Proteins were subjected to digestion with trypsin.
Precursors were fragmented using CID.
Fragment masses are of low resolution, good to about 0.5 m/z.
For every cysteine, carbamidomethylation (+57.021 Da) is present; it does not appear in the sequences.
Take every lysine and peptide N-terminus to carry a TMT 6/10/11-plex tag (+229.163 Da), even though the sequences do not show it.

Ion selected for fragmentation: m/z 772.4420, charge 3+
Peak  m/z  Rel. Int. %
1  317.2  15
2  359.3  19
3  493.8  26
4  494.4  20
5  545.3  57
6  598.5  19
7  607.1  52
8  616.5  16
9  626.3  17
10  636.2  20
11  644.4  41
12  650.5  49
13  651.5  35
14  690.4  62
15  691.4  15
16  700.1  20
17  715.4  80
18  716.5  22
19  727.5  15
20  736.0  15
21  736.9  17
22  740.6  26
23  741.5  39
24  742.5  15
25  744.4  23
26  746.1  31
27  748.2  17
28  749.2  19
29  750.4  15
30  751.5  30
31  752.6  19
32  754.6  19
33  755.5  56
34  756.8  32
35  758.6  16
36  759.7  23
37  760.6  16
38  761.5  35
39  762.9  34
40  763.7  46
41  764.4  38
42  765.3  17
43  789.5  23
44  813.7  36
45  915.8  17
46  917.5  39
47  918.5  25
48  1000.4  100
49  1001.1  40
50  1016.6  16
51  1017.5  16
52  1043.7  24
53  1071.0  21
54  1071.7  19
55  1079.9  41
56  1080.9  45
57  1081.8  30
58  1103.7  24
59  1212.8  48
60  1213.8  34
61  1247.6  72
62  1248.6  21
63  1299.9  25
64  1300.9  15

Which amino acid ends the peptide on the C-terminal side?
R = arginine.

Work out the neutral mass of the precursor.
2314.304 Da, which is the difference m/z − 1.00728 multiplied by 3.

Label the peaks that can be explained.
y4 759.7
y6 915.8
y7++ 493.8
y9 1212.8
y9++ 607.1
y10 1299.9
y10++ 650.5
y11++ 700.1
y12++ 763.7
y13++ 813.7
y16++ 1000.4
b1 317.2
b4 690.4
b5 789.5
b6 917.5
b7 1016.6
b8 1103.7
b16++ 1071.0
y4-H2O 741.5
b4 iso1 691.4
y4-H2O iso1 742.5
b6 iso1 918.5
y9 iso1 1213.8
y10 iso1 1300.9

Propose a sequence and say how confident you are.
SPFEVQVSPEAGVQKVR (prob. 99%)

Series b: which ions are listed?
b1, b4, b5, b6, b7, b8 and b16.

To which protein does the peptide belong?
Filamin-C (FLNC, Q14315), residues 559 to 575.